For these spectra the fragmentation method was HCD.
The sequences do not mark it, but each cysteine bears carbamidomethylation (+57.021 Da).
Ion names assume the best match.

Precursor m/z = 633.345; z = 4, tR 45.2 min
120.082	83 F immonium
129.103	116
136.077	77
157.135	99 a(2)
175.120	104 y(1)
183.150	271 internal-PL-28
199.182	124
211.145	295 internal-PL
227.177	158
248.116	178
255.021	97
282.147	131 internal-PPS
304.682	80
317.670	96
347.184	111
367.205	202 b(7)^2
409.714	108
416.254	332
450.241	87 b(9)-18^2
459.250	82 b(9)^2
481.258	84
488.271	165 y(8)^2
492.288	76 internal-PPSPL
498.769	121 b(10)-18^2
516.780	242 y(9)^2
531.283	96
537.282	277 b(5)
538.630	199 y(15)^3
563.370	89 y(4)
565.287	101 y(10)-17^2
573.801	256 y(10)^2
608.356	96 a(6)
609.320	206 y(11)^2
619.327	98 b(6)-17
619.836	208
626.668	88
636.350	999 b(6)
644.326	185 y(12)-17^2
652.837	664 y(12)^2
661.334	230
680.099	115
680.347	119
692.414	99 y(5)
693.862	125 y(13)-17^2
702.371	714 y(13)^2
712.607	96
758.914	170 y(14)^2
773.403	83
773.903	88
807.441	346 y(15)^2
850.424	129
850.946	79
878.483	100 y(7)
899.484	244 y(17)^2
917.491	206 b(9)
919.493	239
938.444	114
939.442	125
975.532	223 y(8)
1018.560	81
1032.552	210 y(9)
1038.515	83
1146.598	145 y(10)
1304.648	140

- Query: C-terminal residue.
  Residue: arginine (R).

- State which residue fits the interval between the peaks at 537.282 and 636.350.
  The observed gap, 99.068, agrees with the residue mass of valine (V), 99.068.

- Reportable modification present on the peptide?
  No reportable modification.

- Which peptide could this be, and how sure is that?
  LASHQVPPSPLVSANGPGEEKLFR
How sure: high, 99%

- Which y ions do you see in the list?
  y1, y4, y5, y7, y8, y9, y10, y11, y12, y13, y14, y15 and y17.